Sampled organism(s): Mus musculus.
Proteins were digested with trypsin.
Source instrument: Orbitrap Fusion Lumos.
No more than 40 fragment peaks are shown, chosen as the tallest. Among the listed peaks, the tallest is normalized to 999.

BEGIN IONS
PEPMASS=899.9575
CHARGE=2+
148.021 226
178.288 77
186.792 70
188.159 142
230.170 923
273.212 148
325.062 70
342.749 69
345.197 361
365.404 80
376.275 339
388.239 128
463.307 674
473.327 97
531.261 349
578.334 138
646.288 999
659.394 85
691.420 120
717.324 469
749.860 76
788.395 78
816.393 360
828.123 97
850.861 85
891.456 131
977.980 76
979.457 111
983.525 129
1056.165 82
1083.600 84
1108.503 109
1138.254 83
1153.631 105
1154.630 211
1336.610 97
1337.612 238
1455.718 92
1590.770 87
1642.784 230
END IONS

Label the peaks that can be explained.
376.275 y1 +K[TMT6plex]; 463.307 y2 +S; 578.334 y3 +N[Deamidated]; 691.420 y4 +L; 983.525 y6 +YE; 1153.631 y8 +AV; 345.197 b1 +[TMT6plex]-D; 531.261 b3 +AD; 646.288 b4 +D; 717.324 b5 +A; 816.393 b6 +V; 979.457 b7 +Y; 1108.503 b8 +E; 1336.610 b10 +LN[Deamidated]; 388.239 a2; 788.395 a6; 230.170 cleaved tag

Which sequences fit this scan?
[TMT6plex]-DADDAVYELN[Deamidated]SK[TMT6plex]
Conf.: 99%